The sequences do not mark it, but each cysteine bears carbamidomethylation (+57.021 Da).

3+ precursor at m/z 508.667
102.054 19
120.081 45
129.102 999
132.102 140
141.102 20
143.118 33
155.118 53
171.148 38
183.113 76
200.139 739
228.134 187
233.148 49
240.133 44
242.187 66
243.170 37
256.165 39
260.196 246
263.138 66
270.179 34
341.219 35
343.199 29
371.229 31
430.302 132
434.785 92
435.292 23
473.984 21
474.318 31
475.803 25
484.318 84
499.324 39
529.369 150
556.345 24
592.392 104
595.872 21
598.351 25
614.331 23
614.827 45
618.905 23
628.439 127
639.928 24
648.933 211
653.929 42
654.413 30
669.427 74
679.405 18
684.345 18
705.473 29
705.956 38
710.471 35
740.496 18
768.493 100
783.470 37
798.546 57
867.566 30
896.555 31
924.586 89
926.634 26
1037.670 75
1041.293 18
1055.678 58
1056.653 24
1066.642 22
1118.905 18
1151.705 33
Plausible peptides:
* NILKEKGIVVGIKL (confident)
Formula: C71H130N18O18
Calculated monoisotopic mass: 1522.9810 Da
Protein match: Fructose-bisphosphate aldolase B (ALDOB, P05062)
Residues: 96-109
Residues whose order the peaks leave open: none
Annotated peaks: 200.139 a2; 260.196 y2; 648.933 y12^2; 228.134 b2; 529.369 y5; 132.102 y1; 430.302 y4; 628.439 y6; 592.392 y11^2; 1037.670 y10-18; 242.187 y2-18; 1055.678 y10; 798.546 y8; 256.165 int VVG; 499.324 int LKEK; 243.170 y2-17; 783.470 b7; 341.219 b3; 270.179 int GIV; 1151.705 b11; 371.229 int LKE; 896.555 b8; 705.473 y13^2; 926.634 y9; 598.351 b5; 639.928 y12-18^2; 102.054 imm E

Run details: Sample organism: Homo sapiens. Fragmentation mode: HCD.